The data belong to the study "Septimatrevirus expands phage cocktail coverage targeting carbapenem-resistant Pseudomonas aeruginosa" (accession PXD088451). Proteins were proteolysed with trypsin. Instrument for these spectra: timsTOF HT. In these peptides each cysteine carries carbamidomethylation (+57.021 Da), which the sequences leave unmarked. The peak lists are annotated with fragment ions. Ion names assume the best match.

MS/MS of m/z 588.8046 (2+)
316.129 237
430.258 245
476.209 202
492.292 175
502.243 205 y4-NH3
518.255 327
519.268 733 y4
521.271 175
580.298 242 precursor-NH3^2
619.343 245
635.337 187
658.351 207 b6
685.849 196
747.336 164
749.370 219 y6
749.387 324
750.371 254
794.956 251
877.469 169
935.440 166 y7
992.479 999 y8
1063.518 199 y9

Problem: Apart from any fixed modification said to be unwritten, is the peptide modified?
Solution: Nope.

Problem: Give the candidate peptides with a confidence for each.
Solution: IAGWMVWSAR
Est. probability: 0.99

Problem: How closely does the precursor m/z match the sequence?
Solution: By calculation the m/z is 588.8028, which means an error of +3.1 ppm.

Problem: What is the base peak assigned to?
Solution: What appears at m/z 992.479 is y8, namely the last 8 residues (GWMVWSAR), charge 1+.

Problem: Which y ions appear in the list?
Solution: y4, y6, y7, y8 and y9.